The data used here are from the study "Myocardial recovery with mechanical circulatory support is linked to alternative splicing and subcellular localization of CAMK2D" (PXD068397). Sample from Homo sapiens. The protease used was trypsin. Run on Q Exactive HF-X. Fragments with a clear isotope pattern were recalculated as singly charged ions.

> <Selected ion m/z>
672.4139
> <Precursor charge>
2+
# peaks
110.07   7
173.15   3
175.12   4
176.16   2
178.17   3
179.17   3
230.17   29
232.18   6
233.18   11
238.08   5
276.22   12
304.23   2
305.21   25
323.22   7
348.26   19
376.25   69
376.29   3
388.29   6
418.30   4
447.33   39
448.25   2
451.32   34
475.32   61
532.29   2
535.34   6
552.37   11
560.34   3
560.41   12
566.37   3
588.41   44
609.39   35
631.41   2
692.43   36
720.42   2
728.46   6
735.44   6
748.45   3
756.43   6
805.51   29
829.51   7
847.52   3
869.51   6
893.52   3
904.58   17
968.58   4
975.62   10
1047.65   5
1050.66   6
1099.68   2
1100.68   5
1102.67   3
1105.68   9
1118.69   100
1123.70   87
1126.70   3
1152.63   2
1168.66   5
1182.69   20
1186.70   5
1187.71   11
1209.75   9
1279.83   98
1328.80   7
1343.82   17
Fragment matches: y1 +K(+304.21) 451.32 | y2 +T 552.37 | y3 +G 609.39 | y4 +M(+15.99) 756.43 | y5 +L 869.51 | y6 +V 968.58 | b1 +(+304.21)-A 376.25 | b2 +V 475.32 | b3 +L 588.41 | b4 +M(+15.99) 735.44 | y2-NH3 535.34 | y4-CH4SO 692.43 | y5-CH4SO 805.51 | y6-CH4SO 904.58 | b5-CH4SO 728.46 | b6-CH4SO 829.51 | a1 348.26 | a2 447.33 | a3 560.41 | precursor 1343.82 | intact tag 305.21
Sequences that fit:
1. (+304.21)-AVLM(+15.99)GTK(+304.21) (confidence 0.99)
Modifications: a TMTpro tag on the N-terminus, oxidation on M4 and a TMTpro tag on K7 | Chemical formula: C47[13C]14H108N10[15N]4O16S | Calculated monoisotopic mass: 1342.8140 Da | Error: -0.5 ppm | Bonds covered: 6 of 6 | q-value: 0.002 | Observed mass: 1342.813 Da